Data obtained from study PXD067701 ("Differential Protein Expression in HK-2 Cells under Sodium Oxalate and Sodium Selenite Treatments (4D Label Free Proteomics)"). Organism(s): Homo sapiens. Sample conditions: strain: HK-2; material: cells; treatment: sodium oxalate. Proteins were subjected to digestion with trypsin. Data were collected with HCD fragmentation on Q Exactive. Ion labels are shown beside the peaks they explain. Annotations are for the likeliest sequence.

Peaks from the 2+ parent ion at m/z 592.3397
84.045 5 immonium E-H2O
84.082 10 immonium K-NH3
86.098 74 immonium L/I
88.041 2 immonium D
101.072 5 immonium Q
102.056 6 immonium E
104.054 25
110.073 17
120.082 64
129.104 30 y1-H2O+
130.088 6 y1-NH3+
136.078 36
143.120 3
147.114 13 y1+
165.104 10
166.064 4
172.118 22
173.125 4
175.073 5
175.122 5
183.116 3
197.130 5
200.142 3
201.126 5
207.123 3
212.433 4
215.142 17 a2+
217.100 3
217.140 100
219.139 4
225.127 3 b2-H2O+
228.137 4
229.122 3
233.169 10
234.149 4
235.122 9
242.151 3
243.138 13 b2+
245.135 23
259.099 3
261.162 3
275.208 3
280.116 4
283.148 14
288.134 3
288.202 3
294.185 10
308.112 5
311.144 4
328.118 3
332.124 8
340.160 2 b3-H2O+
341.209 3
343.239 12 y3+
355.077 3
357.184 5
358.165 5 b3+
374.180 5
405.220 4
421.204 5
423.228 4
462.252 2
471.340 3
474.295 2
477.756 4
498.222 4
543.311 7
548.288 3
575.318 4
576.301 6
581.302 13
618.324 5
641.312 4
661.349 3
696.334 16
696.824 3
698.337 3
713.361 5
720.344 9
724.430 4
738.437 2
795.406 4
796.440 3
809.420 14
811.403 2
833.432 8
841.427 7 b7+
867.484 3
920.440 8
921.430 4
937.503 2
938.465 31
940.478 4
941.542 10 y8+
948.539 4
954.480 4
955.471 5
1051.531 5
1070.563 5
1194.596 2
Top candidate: IEDELQIPVK
Match confidence: weak
Other candidates: -